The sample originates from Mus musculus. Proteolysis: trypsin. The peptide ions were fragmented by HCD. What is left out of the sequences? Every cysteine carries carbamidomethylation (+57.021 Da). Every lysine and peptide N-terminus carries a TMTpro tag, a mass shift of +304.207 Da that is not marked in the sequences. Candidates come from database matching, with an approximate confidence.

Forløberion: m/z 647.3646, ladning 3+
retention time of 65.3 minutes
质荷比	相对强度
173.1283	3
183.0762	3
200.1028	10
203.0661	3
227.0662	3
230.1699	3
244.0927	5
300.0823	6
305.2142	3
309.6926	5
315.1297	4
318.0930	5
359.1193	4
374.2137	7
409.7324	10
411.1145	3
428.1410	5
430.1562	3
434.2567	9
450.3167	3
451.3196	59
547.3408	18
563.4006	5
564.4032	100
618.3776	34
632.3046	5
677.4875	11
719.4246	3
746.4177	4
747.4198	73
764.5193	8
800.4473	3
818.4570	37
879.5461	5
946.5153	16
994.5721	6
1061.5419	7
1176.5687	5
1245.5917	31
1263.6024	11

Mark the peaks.
451.3196 [y1 +K], 564.4032 [y2 +L], 677.4875 [y3 +I], 764.5193 [y4 +S], 879.5461 [y5 +D], 994.5721 [y6 +D], 434.2567 [b1 +E], 547.3408 [b2 +L], 618.3776 [b3 +A], 747.4198 [b4 +E], 818.4570 [b5 +A], 946.5153 [b6 +Q], 1061.5419 [b7 +D], 1176.5687 [b8 +D], 1263.6024 [b9 +S], 800.4473 [b5-H2O], 1245.5917 [b9-H2O], 719.4246 [a4], 200.1028 [internal AQ], 203.0661 [internal DS], 244.0927 [internal QD], 300.0823 [internal DDS-H2O], 315.1297 [internal AQD], 318.0930 [internal DDS], 359.1193 [internal QDD], 430.1562 [internal AQDD], 305.2142 [tag ion]

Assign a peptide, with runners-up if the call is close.
ELAEAQDDSILK
Est. probability: 0.99
Not ruled out: none

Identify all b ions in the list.
b1, b2, b3, b4, b5, b6, b7, b8 and b9.

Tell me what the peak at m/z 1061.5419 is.
At m/z 1061.5419: b7, corresponding to the first 7 residues (ELAEAQD), charge 1+.

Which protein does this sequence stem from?
ATP synthase F(0) complex subunit e, mitochondrial (Atp5me, Q06185), residues 60 to 71.

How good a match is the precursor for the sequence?
theoretical_mz=647.3659; error=-2.0 ppm.